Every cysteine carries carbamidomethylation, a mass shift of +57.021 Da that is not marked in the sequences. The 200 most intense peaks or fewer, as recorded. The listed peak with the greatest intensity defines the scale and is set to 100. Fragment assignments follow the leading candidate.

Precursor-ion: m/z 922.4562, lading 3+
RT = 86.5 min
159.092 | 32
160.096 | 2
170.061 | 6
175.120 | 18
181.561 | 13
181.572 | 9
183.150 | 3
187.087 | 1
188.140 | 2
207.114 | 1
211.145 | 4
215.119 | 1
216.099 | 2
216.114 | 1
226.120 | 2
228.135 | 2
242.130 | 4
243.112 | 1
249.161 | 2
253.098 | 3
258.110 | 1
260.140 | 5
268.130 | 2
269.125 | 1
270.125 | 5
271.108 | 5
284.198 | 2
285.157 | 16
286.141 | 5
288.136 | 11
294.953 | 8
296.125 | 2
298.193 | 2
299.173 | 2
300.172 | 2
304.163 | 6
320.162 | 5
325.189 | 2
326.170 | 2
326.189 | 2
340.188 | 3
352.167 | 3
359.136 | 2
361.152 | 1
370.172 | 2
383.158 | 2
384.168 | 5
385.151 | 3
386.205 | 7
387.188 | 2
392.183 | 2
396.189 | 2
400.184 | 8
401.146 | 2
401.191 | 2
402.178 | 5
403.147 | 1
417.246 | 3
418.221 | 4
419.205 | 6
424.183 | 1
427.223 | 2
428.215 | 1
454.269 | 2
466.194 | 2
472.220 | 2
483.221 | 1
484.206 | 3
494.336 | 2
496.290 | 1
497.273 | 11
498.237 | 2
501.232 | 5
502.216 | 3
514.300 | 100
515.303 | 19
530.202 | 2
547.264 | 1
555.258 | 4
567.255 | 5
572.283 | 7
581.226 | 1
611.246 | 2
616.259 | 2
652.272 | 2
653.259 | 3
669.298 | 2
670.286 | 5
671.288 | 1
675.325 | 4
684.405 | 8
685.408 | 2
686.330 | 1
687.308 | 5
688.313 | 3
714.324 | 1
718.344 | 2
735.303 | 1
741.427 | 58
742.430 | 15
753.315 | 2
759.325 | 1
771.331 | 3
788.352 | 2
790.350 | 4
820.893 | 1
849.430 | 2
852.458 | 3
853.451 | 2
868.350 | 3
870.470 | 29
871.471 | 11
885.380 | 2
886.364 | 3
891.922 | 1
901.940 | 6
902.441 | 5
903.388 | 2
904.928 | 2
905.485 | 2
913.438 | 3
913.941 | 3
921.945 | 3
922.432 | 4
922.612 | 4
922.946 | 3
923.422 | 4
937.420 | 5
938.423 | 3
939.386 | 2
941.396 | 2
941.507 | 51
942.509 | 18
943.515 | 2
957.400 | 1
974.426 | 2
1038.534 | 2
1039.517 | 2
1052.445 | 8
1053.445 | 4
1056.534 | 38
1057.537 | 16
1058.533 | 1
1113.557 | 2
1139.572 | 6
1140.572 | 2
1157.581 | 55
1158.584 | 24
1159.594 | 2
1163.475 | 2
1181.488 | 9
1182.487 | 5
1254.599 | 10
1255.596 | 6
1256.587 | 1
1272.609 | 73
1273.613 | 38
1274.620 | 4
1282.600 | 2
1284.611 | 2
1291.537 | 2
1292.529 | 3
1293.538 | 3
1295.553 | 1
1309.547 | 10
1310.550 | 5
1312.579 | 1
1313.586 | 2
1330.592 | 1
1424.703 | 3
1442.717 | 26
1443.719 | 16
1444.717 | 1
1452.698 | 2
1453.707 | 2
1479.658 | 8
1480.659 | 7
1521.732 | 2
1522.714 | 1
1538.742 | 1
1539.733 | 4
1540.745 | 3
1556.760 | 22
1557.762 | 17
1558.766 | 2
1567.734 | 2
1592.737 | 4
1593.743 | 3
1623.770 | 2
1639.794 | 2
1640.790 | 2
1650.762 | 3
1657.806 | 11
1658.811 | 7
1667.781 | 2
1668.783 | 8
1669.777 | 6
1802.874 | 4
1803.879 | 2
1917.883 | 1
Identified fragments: y1 +R (175.12), y3 +GW (418.22), y4 +E (547.26), y5 +Q (675.33), y6 +D (790.35), y7 +F (937.42), y8 +D (1052.45), y9 +E (1181.49), y10 +Q (1309.55), y11 +K(ac) (1479.66), y12 +L (1592.74), y14 +PL (1802.87), y14^2 (901.94), b3 +GVY (320.16), b8 (849.43), y9-18 (1163.48), y10-18 (1291.54), y10-17 (1292.53), b7-18 (718.34), immonium W (159.09), immonium W iso1 (160.10), y14^2 iso1 (902.44), y7 iso1 (938.42), y8 iso1 (1053.45), y9 iso1 (1182.49), y10-17 iso1 (1293.54), y10 iso1 (1310.55), y11 iso1 (1480.66), y12 iso1 (1593.74), y14 iso1 (1803.88)
Proposed peptide: GVYLDSTLNPLLK(ac)QEDFDQEGWR
Confidence: highly likely, 90%
Modified residues: acetylation on K13
Precursor error: +4.5 ppm
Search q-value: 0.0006
Source protein: Presequence protease, mitochondrial (CYM1, P32898)
Taxon: Saccharomyces cerevisiae
Residues whose order the peaks leave open: G1-Y3, L4-L8, P10-L11, G21-W22

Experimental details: The sample was sourced from Saccharomyces cerevisiae. Bead-beating lysis, reduction/alkylation, LysC digestion (or Sulfo-NHS acetylation plus trypsin for Lys variants), C18 stage-tip desalting; C18 nanoLC 95-min gradient, Orbitrap Eclipse data-dependent HCD MS/MS. Sample conditions: material: cells; medium: medium lacking leucine and uracil. The proteins underwent trypsin digestion. Precursors were fragmented using HCD; instrument: Orbitrap Eclipse.